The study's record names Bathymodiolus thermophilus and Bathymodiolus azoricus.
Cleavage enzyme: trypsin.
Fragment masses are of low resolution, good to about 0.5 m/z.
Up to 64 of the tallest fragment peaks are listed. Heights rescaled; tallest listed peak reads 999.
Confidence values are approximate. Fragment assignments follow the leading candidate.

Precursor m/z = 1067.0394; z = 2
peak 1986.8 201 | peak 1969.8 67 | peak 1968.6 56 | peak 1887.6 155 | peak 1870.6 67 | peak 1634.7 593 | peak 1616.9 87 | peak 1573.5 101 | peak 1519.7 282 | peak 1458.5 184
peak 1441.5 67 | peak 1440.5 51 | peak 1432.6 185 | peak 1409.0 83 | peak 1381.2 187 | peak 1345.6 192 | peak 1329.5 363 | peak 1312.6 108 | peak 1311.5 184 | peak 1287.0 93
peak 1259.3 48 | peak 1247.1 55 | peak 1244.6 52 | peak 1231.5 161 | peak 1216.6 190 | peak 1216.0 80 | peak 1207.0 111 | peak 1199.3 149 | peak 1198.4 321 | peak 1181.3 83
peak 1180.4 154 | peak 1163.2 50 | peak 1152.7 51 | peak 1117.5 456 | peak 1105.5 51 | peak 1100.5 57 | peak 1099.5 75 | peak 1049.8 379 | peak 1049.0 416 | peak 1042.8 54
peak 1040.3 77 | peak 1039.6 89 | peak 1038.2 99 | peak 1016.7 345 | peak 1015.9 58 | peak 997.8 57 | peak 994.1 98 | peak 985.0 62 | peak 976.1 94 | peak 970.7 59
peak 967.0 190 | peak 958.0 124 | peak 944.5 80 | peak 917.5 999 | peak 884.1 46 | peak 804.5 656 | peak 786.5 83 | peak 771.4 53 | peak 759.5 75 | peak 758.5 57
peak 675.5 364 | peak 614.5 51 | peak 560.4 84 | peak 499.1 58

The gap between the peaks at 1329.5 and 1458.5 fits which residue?
Observed 129.0, residue mass 129.0, matched to glutamate (E).

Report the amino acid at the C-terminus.
Lysine (K).

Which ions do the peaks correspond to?
560.4 is y5, 675.5 is y6, 804.5 is y7, 917.5 is y8, 1117.5 is y10, 1231.5 is y11, 1345.6 is y12, 1432.6 is y13, 1519.7 is y14, 1634.7 is y15, 967.0 is y18^2, 499.1 is b5, 1216.6 is b12, 1329.5 is b13, 1458.5 is b14, 1573.5 is b15, 1887.6 is b18, 1986.8 is b19, 958.0 is y18-H2O^2, 771.4 is b8-NH3, 1198.4 is b12-H2O, 1311.5 is b13-H2O, 1440.5 is b14-H2O, 1441.5 is b14-NH3, 1870.6 is b18-NH3, 1016.7 is y9 or y19^2, 1199.3 is b12-H2O+i

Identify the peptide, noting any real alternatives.
TVNAIDSSNNTVIEDSNLVK - very strong, 99%

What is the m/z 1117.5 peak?
The ion observed at m/z 1117.5 is y10. It represents the last 10 residues (TVIEDSNLVK), charge 1+.

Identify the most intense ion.
That peak, m/z 917.5, is y8: the last 8 residues (IEDSNLVK), charge 1+.

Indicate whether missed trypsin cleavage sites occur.
None were missed.